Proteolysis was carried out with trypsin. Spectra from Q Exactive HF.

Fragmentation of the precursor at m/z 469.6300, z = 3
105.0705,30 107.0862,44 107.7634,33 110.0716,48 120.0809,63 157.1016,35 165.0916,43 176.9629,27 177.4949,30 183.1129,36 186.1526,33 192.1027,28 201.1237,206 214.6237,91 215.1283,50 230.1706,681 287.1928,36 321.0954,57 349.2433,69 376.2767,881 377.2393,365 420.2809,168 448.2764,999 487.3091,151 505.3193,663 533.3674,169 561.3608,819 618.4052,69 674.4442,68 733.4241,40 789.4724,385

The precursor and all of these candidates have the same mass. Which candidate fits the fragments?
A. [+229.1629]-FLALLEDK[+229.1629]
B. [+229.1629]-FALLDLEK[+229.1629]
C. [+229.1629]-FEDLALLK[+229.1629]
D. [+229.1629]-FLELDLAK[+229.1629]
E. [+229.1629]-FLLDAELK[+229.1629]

Answer: B ([+229.1629]-FALLDLEK[+229.1629]). For the b and y ions, the match counts are 5 for A, 9 for B, 2 for C, 2 for D and 4 for E.

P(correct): 0.99
Annotated peaks:
  448.2764 b2
  376.2767 y1
  561.3608 b3
  230.1706 tag ion
  505.3193 y2
  789.4724 b5
  377.2393 b1
  533.3674 a3
  420.2809 a2
  487.3091 y2-H2O
  618.4052 y3
  349.2433 a1
  674.4442 b4
  120.0809 F immonium
  733.4241 y4